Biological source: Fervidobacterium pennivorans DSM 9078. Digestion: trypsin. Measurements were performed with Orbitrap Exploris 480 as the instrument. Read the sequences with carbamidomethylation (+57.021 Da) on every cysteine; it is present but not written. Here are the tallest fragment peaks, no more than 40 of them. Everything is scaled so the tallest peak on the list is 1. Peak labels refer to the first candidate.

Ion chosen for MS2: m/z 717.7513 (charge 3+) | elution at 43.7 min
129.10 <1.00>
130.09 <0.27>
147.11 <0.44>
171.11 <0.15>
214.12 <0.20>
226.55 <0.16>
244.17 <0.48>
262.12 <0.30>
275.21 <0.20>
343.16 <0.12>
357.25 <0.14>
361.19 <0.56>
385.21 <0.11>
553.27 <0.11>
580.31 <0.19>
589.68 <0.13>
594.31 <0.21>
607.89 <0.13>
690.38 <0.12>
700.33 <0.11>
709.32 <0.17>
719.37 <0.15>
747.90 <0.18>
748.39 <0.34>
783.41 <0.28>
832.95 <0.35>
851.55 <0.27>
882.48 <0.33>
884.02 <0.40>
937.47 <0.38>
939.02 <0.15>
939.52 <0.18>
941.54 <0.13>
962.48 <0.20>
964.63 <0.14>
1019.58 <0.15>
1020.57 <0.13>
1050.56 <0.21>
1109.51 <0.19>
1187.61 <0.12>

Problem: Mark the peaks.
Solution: 147.11 [y1], 275.21 [y2], 851.55 [y8], 964.63 [y9], 607.89 [y11^2], 884.02 [y16^2], 941.54 [y17^2], 1019.58 [y19^2], 171.11 [b2], 385.21 [b4], 937.47 [b9], 1050.56 [b10], 1187.61 [b11], 594.31 [b11^2], 747.90 [b14^2], 783.41 [b15^2], 832.95 [b16^2], 882.48 [b17^2], 939.02 [b18^2], 129.10 [y1-18], 130.09 [y1-17], 553.27 [int. PSRPD], 939.52 [b18^2+i]

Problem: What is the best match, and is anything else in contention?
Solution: LGVDPSRPDLHLGHAVVLKK
Confidence: 0.99
Could also be: none close

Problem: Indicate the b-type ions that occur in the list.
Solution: b2, b4, b9, b10, b11, b14, b15, b16, b17 and b18.

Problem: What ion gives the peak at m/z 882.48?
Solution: Assignment for m/z 882.48: b17^2, i.e. the first 17 residues (LGVDPSRPDLHLGHAVV), charge 2+.

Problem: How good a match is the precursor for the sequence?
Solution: Calculated m/z: 717.7514; error: -0.2 ppm.